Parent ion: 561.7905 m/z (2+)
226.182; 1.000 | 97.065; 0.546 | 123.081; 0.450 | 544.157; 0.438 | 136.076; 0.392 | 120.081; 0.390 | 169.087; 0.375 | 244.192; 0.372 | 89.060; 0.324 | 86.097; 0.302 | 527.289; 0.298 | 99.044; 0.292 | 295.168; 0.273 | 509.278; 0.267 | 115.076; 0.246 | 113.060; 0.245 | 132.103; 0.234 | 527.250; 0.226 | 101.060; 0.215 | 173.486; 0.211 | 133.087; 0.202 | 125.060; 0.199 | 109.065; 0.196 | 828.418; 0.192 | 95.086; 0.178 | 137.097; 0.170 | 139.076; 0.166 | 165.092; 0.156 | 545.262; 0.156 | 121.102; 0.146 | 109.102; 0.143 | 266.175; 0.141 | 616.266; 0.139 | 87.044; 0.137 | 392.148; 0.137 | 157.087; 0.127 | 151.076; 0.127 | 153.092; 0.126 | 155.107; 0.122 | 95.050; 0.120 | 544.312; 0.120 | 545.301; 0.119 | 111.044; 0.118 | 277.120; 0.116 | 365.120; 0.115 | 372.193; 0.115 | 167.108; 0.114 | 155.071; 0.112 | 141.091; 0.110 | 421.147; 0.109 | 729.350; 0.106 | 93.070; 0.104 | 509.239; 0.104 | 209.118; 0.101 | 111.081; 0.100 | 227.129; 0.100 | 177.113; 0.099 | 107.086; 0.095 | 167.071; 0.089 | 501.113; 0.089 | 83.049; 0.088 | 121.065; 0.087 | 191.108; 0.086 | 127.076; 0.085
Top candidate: [-17.0265]-QLFEDLVYL
Certainty: 0.99
PTMs: cyclisation to pyroglutamate on the N-terminus | Monoisotopic mass: 1121.5645 Da | Precursor error: +1.8 ppm | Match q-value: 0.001 | Source protein: Serine/threonine-protein kinase ATR (ATR, Q13535) | Protein positions: 151-159 | Species: Homo sapiens | Observed mass: 1121.566 Da
Annotation: 132.103 = y1, 295.168 = y2, 372.193 = b3, 616.266 = b5, 729.350 = b6, 828.418 = b7, 86.097 = imm(L/I), 120.081 = imm(F), 136.076 = imm(Y)

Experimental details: The analysed material came from Homo sapiens. The experiment did not involve protease digestion of the sample. Fragmentation was carried out by HCD, with Orbitrap Fusion as the instrument.